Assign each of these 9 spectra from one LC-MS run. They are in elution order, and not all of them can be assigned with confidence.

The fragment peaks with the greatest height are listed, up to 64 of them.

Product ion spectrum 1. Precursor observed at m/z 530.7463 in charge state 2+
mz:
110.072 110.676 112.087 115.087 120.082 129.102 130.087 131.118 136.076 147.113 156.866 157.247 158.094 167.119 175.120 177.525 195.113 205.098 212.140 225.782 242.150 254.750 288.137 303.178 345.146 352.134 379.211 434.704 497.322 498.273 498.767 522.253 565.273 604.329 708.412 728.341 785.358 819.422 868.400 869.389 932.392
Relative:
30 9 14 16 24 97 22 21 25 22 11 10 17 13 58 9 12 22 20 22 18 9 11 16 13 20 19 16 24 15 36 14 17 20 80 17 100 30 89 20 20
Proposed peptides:
1. KM[+15.9949]GYGEGFR (confidence 98%)
PTMs: oxidation on M2
Theoretical neutral mass: 1059.4808 Da
Matched intensity: 39%
Observed mass: 1059.478 Da
Residues whose order the peaks leave open: G5-E6, G7-F8
Annotation: R-NH3 immonium at 112.087, F immonium at 120.082, Y immonium at 136.076, y(1)-NH3 at 158.094, y(1) at 175.120, b(2)-CH4SO at 212.140, y(3) at 379.211, y(5) at 565.273, y(6) at 728.341, y(7) at 785.358, y(8)-CH4SO at 868.400, y(8) at 932.392

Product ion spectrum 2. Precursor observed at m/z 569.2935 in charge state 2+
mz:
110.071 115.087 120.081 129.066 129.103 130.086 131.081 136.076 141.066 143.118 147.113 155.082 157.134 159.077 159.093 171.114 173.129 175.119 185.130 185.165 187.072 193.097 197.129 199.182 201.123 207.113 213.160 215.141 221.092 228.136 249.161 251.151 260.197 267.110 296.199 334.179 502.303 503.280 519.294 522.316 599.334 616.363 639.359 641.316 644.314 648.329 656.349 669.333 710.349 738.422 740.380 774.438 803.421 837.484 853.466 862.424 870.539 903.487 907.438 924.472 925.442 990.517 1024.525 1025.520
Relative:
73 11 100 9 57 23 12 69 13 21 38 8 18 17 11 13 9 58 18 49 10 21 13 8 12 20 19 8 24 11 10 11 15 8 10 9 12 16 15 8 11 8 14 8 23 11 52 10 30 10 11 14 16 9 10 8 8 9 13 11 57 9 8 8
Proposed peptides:
1. FSESAIDQIK (confidence 95%)
PTMs: none
Theoretical neutral mass: 1136.5714 Da
Matched intensity: 26%
Observed mass: 1136.572 Da
Residues whose order the peaks leave open: S4-A5, D7-Q8
Annotation: F immonium at 120.081, y(1)-H2O at 129.103, y(1)-NH3 at 130.086, y(1) at 147.113, a(2) at 207.113, y(2) at 260.197, y(4) at 503.280, y(5)-NH3 at 599.334, y(5) at 616.363, y(7) at 774.438, y(8) at 903.487, y(9) at 990.517

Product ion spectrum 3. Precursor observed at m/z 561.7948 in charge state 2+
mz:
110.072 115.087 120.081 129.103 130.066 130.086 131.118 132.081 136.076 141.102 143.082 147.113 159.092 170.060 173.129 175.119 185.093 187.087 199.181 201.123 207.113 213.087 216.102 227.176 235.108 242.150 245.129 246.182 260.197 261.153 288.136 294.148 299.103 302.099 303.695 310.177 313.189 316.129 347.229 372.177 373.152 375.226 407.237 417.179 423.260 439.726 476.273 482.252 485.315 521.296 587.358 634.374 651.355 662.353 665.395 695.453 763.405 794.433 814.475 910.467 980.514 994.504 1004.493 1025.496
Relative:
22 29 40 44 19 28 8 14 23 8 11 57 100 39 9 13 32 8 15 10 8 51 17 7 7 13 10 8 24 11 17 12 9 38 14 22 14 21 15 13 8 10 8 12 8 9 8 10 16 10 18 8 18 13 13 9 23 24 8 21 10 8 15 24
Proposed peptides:
1. AAWEELIYK (confidence 90%)
PTMs: none
Theoretical neutral mass: 1121.5757 Da
Matched intensity: 33%
Observed mass: 1121.575 Da
Residues whose order the peaks leave open: E5-L6
Annotation: a(2) at 115.087, y(1)-H2O at 129.103, y(1)-NH3 at 130.086, Y immonium at 136.076, b(2) at 143.082, y(1) at 147.113, W immonium at 159.092, y(2) at 310.177, int. EEL at 372.177, y(3) at 423.260, y(5) at 665.395, y(6) at 794.433, y(7) at 980.514

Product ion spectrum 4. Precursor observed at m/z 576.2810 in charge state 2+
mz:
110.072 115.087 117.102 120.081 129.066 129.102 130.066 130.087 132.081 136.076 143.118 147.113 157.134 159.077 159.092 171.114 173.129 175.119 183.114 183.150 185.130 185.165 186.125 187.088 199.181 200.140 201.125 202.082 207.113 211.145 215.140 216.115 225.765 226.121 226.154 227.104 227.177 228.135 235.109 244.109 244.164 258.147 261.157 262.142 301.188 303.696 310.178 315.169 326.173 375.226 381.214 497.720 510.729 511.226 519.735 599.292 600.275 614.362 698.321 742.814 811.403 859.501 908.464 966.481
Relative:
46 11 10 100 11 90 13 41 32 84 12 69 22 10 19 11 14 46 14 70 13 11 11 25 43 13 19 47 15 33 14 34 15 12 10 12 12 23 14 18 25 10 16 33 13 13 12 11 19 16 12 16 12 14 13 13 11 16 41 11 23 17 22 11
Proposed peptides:
1. GWPIDMAAYK (confidence 90%)
PTMs: none
Theoretical neutral mass: 1150.5481 Da
Matched intensity: 33%
Observed mass: 1150.547 Da
Residues whose order the peaks leave open: G1-W2, D5-A7
Annotation: y(1)-H2O at 129.102, y(1)-NH3 at 130.087, Y immonium at 136.076, y(1) at 147.113, W immonium at 159.092, a(2) at 216.115, b(2) at 244.109, y(2) at 310.178, int. PID at 326.173, y(3) at 381.214, int. PIDMAA at 599.292, y(6) at 698.321, y(7) at 811.403, y(8) at 908.464

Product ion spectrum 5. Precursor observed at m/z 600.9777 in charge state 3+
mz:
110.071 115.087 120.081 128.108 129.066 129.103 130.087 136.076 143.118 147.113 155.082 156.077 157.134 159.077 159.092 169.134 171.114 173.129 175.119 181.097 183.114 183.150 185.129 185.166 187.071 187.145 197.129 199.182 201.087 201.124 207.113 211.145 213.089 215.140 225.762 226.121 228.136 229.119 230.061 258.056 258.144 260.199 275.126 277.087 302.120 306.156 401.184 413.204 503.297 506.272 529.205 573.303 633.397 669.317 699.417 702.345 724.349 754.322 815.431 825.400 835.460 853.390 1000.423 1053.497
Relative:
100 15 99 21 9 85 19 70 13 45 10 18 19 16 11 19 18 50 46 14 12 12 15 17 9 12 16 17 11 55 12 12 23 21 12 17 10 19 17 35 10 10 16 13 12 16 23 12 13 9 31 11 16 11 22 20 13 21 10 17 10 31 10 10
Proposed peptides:
1. HDFEPQVISDPLLYK (confidence 75%)
Observed mass: 1799.911 Da
Annotation: H immonium at 110.071, F immonium at 120.081, y(1)-H2O at 129.103, y(1)-NH3 at 130.087, Y immonium at 136.076, y(1) at 147.113, int. ISDP at 413.204, b(4) at 529.205, y(5) at 633.397, b(6) at 754.322, y(7) at 835.460, b(7) at 853.390, b(9) at 1053.497

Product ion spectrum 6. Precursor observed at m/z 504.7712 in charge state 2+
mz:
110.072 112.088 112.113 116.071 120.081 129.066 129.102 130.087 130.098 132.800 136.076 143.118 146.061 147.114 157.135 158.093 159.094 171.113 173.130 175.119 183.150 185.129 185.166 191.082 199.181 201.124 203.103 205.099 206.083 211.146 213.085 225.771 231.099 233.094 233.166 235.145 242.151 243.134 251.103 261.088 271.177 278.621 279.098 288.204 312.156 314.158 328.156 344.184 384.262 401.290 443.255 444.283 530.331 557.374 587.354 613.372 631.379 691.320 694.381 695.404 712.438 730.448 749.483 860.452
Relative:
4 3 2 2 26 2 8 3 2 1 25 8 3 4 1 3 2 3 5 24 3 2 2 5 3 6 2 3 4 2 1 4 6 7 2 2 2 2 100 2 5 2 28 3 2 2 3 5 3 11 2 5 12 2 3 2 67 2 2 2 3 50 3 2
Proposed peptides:
1. YDVTELIR (confidence 95%)
PTMs: none
Theoretical neutral mass: 1007.5288 Da
Matched intensity: 72%
Observed mass: 1007.528 Da
Residues whose order the peaks leave open: Y1-D2
Annotation: R-NH3 immonium at 112.088, Y immonium at 136.076, y(1)-NH3 at 158.093, int. VT-CO at 173.130, y(1) at 175.119, int. VT at 201.124, int. TE-CO at 203.103, int. TE-H2O at 213.085, int. TE at 231.099, int. EL at 243.134, a(2) at 251.103, b(2)-H2O at 261.088, y(2)-NH3 at 271.177, b(2) at 279.098, y(2) at 288.204, int. TEL at 344.184, y(3)-NH3 at 384.262, y(3) at 401.290, y(4) at 530.331, y(5)-H2O at 613.372, y(5) at 631.379, y(6)-H2O at 712.438, y(6) at 730.448

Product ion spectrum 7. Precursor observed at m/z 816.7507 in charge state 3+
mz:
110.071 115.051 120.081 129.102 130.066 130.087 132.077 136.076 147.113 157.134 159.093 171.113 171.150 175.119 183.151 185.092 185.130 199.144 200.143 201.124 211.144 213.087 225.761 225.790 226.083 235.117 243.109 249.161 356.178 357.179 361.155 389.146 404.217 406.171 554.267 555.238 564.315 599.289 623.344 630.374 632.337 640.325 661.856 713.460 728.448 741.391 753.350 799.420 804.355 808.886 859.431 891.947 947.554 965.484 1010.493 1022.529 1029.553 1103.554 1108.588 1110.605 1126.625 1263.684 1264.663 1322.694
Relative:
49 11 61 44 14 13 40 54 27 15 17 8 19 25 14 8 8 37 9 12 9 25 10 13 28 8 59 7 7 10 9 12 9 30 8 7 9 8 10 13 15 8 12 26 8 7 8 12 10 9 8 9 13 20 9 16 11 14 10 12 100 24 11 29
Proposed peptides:
1. NQYLFWDAFHPTEAANIVVGR (confidence 90%)
PTMs: none
Theoretical neutral mass: 2447.2022 Da
Matched intensity: 52%
Observed mass: 2447.230 Da
Residues whose order the peaks leave open: N1-Q2, W6-D7, A8-F9, T12-A14, A15-G20
Annotation: H immonium at 110.071, F immonium at 120.081, Y immonium at 136.076, W immonium at 159.093, int. VV-CO at 171.150, y(1) at 175.119, int. VV at 199.144, b(2)-NH3 at 226.083, int. HP at 235.117, b(2) at 243.109, b(3)-NH3 at 389.146, b(3) at 406.171, y(12)-H2O^2 at 623.344, y(12)^2 at 632.337, y(7) at 728.448, y(14)^2 at 741.391, y(16)^2 at 891.947, y(17)^2 at 965.484, y(10) at 1029.553, y(19)^2 at 1103.554, y(11) at 1126.625, y(12) at 1263.684

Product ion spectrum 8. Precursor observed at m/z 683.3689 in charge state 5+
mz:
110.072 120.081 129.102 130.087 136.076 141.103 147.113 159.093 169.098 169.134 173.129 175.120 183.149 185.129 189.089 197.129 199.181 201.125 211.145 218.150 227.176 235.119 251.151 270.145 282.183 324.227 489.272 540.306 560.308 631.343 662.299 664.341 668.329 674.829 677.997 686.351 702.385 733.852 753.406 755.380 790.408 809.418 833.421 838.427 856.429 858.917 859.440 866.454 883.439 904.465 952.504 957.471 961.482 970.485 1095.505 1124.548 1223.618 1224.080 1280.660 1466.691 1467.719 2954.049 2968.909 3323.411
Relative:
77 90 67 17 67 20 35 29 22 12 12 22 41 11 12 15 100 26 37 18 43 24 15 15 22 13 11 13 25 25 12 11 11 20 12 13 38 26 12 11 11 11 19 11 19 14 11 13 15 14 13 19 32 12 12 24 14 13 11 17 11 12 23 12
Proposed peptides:
1. IIAPILPHLAEDVWQHLPFQHTTEDGHVAK (confidence 90%)
PTMs: none
Theoretical neutral mass: 3411.7728 Da
Matched intensity: 45%
Observed mass: 3411.808 Da
Residues whose order the peaks leave open: A3-Q15, P18-H21, E24-V28
Annotation: H immonium at 110.072, F immonium at 120.081, y(1)-H2O at 129.102, y(1)-NH3 at 130.087, y(1) at 147.113, W immonium at 159.093, a(2) at 199.181, y(2)-NH3 at 201.125, y(2) at 218.150, b(2) at 227.176, int. IAP at 282.183, int. PIL at 324.227, y(13)^2 at 733.852, y(7) at 755.380, y(14)^2 at 790.408, y(8) at 856.429, y(15)^2 at 858.917, y(9) at 957.471, y(13) at 1466.691
Apparently also in the isolation window: TSVPVTEIVYGAMAAADVQK, charge 3, m/z 684.03; its peaks: b(2) at 189.089, y(4) at 489.272, y(5) at 560.308, y(6) at 631.343, y(7) at 702.385, y(8) at 833.421, y(10) at 961.482, y(11) at 1124.548, y(12) at 1223.618

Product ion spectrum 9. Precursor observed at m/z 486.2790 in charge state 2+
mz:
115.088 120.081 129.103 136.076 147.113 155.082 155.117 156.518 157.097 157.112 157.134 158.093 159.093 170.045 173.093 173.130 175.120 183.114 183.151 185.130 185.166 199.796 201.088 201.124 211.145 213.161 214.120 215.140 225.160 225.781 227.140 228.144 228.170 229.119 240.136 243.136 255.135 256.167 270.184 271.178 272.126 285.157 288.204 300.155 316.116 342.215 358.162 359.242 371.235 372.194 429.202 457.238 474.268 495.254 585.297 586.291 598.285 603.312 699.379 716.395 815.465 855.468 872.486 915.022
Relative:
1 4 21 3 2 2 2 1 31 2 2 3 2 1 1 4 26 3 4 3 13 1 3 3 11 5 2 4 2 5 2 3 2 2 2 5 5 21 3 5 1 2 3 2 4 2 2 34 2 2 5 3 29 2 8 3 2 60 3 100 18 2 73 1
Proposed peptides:
1. VGVVEEALR (confidence 45%)
2. VGVVEEAIR (confidence 45%)
Leucine and isoleucine cannot be told apart here.
Observed mass: 970.543 Da
Annotation, assuming the first: a(2) at 129.103, b(2) at 157.097, int. AL-CO at 157.134, y(1)-NH3 at 158.093, int. EA-CO at 173.093, y(1) at 175.120, int. AL at 185.130, int. EA at 201.088, int. VE-CO at 201.124, a(3) at 228.170, int. VE at 229.119, b(3) at 256.167, y(2)-NH3 at 271.178, y(2) at 288.204, y(3)-NH3 at 342.215, int. VEE at 358.162, y(3) at 359.242, int. VEEA at 429.202, y(6) at 716.395, y(7) at 815.465, y(8)-NH3 at 855.468, y(8) at 872.486

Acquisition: Proteins were cut into peptides with trypsin. Fragmented by HCD.